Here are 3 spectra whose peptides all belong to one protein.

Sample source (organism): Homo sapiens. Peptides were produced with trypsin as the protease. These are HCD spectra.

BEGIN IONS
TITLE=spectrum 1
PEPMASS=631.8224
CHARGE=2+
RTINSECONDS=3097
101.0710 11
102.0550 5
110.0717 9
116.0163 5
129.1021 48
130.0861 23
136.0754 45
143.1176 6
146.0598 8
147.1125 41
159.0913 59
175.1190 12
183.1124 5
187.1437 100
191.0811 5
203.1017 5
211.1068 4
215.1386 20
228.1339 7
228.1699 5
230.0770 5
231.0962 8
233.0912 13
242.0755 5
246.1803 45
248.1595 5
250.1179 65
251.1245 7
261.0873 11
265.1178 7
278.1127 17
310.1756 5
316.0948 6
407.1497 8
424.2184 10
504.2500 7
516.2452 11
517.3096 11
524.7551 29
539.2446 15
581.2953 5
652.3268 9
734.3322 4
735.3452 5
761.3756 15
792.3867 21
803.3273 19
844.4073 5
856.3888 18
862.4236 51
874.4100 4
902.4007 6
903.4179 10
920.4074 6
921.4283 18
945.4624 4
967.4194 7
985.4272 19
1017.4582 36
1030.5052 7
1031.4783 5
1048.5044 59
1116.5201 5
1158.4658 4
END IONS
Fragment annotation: y1 +K 147.1125 | y2 +V 246.1803 | y4 +RD 517.3096 | y6 +ED 761.3756 | y7 +T 862.4236 | y8 +W 1048.5044 | y8²⁺ 524.7551 | y9²⁺ +L 581.2953 | b2 +TL 215.1386 | b8 1017.4582 | b9 +V 1116.5201 | y1-H2O 129.1021 | y1-NH3 130.0861 | y2-H2O 228.1699 | y7-H2O 844.4073 | y8-NH3 1031.4783 | y8-NH3²⁺ 516.2452 | a2 187.1437 | internal-TE-CO 203.1017 | internal-TE 231.0962 | imm. E 102.0550 | imm. W 159.0913
Candidates, best first: {"TLWTEDRDVK": "confident"}

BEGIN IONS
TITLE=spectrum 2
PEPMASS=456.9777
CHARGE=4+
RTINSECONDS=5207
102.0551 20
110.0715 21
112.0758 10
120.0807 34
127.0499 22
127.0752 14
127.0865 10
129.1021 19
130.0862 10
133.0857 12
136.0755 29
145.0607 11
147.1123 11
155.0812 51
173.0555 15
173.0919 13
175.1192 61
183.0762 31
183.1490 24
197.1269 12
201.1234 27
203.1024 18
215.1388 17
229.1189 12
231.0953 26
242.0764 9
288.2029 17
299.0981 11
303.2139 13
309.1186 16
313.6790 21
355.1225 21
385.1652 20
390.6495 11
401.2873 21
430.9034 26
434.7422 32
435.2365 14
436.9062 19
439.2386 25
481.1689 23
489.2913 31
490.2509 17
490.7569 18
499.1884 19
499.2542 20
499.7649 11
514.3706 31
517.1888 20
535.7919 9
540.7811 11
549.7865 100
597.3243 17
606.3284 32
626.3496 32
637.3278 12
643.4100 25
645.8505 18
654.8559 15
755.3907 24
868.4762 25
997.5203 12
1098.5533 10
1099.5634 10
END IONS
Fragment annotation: y1 +R 175.1192 | y2 +K 303.2139 | y3 +W 489.2913 | y4 +H 626.3496 | y4²⁺ 313.6790 | y5 +E 755.3907 | y6 +L 868.4762 | y6²⁺ 434.7422 | y7 +E 997.5203 | y8²⁺ +T 549.7865 | y9²⁺ +L 606.3284 | y10²⁺ +P 654.8559 | y10³⁺ 436.9062 | b6 517.1888 | y8-H2O²⁺ 540.7811 | y9-H2O²⁺ 597.3243 | y10-H2O²⁺ 645.8505 | b2-H2O 183.0762 | b4-H2O 355.1225 | a1 102.0551 | a2 173.0919 | internal-SG-H2O 127.0499 | internal-GP-CO 127.0865 | internal-SG 145.0607 | internal-GP 155.0812 | internal-GD 173.0555 | internal-LT-H2O 197.1269 | internal-TE-CO 203.1024 | internal-LT 215.1388 | internal-TE 231.0953 | imm. H 110.0715
Candidates, best first: {"EAGDSGPLTELEHWKR": "confident"}

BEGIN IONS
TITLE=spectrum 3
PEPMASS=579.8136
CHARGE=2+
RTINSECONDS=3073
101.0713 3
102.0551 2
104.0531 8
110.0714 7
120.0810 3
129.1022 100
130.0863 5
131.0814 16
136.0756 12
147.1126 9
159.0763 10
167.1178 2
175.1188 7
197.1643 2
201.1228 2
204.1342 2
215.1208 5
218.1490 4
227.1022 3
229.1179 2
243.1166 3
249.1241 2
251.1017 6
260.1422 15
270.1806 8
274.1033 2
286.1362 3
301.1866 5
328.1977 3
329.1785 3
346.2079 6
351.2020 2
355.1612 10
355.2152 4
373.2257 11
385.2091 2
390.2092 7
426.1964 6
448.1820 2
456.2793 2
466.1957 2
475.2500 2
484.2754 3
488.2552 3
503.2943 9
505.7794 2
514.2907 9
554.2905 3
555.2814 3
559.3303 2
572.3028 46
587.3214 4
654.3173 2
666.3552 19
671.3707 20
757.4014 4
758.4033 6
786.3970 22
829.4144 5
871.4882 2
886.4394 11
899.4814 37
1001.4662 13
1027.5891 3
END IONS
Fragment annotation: y1 +K 147.1126 | y2 +A 218.1490 | y3 +Q 346.2079 | y4 +E 475.2500 | y5 +P 572.3028 | y6 +V 671.3707 | y7 +D 786.3970 | y8 +L 899.4814 | y9²⁺ +K 514.2907 | b2 +MK 260.1422 | b3 +L 373.2257 | b4 +D 488.2552 | b5 +V 587.3214 | y1-H2O 129.1022 | y1-NH3 130.0863 | y2-NH3 201.1228 | y3-H2O 328.1977 | y3-NH3 329.1785 | y5-H2O 554.2905 | y5-NH3 555.2814 | y9-NH3²⁺ 505.7794 | b2-NH3 243.1166 | b3-H2O 355.2152 | a5 559.3303 | internal-PE 227.1022 | internal-LD 229.1179 | internal-PEQ 355.1612 | internal-PEQA 426.1964 | internal-KLDV 456.2793 | imm. Q 101.0713 | imm. E 102.0551 | imm. M 104.0531
Candidates, best first: {"MKLDVPEQAK": "confident"}

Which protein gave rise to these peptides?
Dynein axonemal heavy chain 8 (DNAH8, Q96JB1).